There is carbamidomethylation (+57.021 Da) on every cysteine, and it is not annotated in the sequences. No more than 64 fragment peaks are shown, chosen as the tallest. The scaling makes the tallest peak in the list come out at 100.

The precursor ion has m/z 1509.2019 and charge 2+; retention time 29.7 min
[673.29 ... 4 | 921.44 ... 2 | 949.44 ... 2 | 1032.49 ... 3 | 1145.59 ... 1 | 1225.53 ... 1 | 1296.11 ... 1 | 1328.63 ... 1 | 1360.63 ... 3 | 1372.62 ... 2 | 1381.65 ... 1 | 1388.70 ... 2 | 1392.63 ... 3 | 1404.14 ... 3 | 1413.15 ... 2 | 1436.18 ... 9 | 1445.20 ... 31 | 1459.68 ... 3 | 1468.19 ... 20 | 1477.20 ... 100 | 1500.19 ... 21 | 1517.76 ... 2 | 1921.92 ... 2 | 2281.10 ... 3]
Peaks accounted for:
1032.49 → y9
1145.59 → y10 +I
1388.70 → y13 +SGV
1517.76 → y14 +E
1921.92 → y17 +EM(+15.99)K
673.29 → b6
949.44 → b8 +LY
1225.53 → b10 +M(+15.99)E
1392.63 → b24^2
2281.10 → y20-CH4SO
921.44 → a8
1477.20 → precursor-CH4SO^2
1500.19 → precursor-H2O^2
Proposed sequence: TREGNDLYM(+15.99)EM(+15.99)KESGVINEQNLAESK (45%) / TREGNDLYM(+15.99)EM(+15.99)KESGVINEQNIAESK (45%)

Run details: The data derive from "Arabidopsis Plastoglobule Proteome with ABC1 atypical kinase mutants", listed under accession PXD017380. Taxonomy: Arabidopsis thaliana. Cleaved with trypsin. The measurements were made on Q Exactive.